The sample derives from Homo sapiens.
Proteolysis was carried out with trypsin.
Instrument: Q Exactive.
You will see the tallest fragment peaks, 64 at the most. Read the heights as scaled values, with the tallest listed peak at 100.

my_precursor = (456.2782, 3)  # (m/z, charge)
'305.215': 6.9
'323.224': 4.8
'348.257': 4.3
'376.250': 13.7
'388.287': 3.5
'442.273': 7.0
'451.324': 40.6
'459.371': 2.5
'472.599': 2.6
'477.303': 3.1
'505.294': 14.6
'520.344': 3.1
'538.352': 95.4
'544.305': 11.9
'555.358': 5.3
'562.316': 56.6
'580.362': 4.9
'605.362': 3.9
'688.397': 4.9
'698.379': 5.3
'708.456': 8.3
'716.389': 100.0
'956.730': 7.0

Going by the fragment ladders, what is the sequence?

A neutral mass of 1365.813 Da follows from the precursor at m/z 456.2782 with charge 3+.

In the y series, reading runs from the C-terminus and begins at water plus a proton (19.018):
y1 451.324: +432.306 = K(+304.21)
y2 538.352: +87.028 = S
y4 708.456: +170.104 = a gap, perhaps A + V, or G + L/I
Subtracting the last y ion from MH+: 658.36 = unidentified residues

With a proton (1.007) as the starting point, the b ladder from the N-terminus reads:
b1 376.250: +375.243 = A with the terminal +304.21
b2 505.294: +129.044 = E
b3 562.316: +57.022 = G
b5 716.389: +154.073 = a gap, perhaps G + P
Whole peptide (MH+, less water) minus the last b ion: 632.42 = unidentified residues

b 562.316 plus y 708.456 differs from the neutral mass plus two protons by 97.06 = P
b 716.389 plus y 708.456 differs from the neutral mass plus two protons by 57.02 = G
b 716.389 plus y 538.352 differs from the neutral mass plus two protons by 113.09 = L/I

With a calculated mass of 1365.811 Da, [+304.2071]-AEGPGLSK[+304.2071] is the matched peptide. These steps cannot tell L from I.

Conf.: high, 99%
Peak annotations: [(305.22, "intact tag"), (348.26, "a1"), (376.25, "b1"), (451.32, "y1"), (477.30, "a2"), (505.29, "b2"), (520.34, "y2-H2O"), (538.35, "y2"), (544.31, "b3-H2O"), (562.32, "b3"), (688.40, "a5"), (698.38, "b5-H2O"), (708.46, "y4"), (716.39, "b5")]